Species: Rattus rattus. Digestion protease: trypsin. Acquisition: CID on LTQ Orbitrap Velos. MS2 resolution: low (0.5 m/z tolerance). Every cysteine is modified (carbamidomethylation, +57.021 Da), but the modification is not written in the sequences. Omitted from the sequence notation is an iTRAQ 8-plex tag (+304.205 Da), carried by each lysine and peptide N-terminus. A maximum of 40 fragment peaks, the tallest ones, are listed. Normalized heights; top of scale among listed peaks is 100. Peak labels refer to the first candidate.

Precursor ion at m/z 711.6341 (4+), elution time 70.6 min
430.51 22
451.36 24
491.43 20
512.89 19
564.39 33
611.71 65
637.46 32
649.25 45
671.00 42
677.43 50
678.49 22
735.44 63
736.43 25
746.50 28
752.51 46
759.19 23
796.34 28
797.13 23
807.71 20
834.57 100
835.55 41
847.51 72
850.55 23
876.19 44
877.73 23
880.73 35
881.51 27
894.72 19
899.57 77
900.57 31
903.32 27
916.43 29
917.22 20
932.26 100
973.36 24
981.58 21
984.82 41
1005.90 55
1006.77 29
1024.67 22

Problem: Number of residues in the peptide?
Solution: Peptide length = 17 residues.

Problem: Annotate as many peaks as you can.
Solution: 491.43 [b2+]; 564.39 [y9+++]; 637.46 [y3+]; 671.00 [y12+++]; 735.44 [b4+]; 736.43 [b4+ M+1]; 752.51 [y4+]; 834.57 [b5+]; 835.55 [b5+ M+1]; 880.73 [b15+++]; 894.72 [y10-H2O++]; 899.57 [y5+]; 900.57 [y5+ M+1]; 916.43 [b11++]; 932.26 [y11++]; 973.36 [b12++]; 981.58 [b6+]; 1005.90 [y12++]

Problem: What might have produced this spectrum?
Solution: SVDEVFGDVM(ox)KIFDKEG, probability 99%

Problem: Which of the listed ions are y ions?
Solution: y3, y4, y5, y9, y11 and y12.

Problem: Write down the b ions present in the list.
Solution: b2, b4, b5, b6, b11, b12 and b15.

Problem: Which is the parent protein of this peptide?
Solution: UMP-CMP kinase (Cmpk1, Q4KM73, Rattus norvegicus), residues 180 to 196.

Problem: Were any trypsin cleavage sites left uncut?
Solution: 2 (after K11 and K15).